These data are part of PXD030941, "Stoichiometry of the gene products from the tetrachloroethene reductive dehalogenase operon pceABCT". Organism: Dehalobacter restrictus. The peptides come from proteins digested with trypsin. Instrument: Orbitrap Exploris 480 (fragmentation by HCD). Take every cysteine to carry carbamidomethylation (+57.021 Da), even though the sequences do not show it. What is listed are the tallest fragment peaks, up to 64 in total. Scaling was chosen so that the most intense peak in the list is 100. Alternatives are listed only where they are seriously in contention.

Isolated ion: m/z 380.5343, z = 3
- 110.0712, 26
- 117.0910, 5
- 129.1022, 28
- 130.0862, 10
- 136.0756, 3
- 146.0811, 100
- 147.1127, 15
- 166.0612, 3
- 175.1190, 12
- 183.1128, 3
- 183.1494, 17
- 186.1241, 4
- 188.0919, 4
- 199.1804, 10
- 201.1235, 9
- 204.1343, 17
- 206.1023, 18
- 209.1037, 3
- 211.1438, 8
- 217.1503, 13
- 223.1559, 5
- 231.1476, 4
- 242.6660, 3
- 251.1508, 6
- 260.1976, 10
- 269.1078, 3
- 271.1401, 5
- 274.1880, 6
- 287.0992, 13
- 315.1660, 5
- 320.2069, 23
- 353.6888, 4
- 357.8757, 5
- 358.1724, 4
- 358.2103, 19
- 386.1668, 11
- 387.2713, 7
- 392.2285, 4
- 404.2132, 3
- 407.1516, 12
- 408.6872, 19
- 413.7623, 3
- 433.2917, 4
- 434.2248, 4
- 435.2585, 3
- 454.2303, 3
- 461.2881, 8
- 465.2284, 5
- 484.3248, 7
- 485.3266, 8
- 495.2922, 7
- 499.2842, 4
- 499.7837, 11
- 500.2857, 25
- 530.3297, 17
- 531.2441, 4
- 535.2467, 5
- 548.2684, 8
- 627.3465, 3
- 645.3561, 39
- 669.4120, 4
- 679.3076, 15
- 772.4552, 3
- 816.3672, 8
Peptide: PILHMNTEGK [very high]
Modifications: none | Precursor mass error: +0.5 ppm | Explained intensity: 33% | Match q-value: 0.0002 | Source protein: DegV family EDD domain-containing protein (GQ588_07620, A0A857DGR9) | Taxon: Dehalobacter restrictus | Observed mass: 1138.581 Da | Order not fixed by the main ion series: P1-I2
Assignments:
ion	m/z
H immonium	110.0712
y1-H2O	129.1022
y1-NH3	130.0862
y1	147.1127
a2	183.1494
y2-H2O	186.1241
y2	204.1343
y4-NH3^2	209.1037
b2	211.1438
b4^2	231.1476
y3-H2O	315.1660
b6^2	353.6888
b7^2	404.2132
y7^2	408.6872
a4	433.2917
y4	434.2248
b4	461.2881
y8^2	465.2284
y5-NH3	531.2441
y5	548.2684
y6	679.3076
y7	816.3672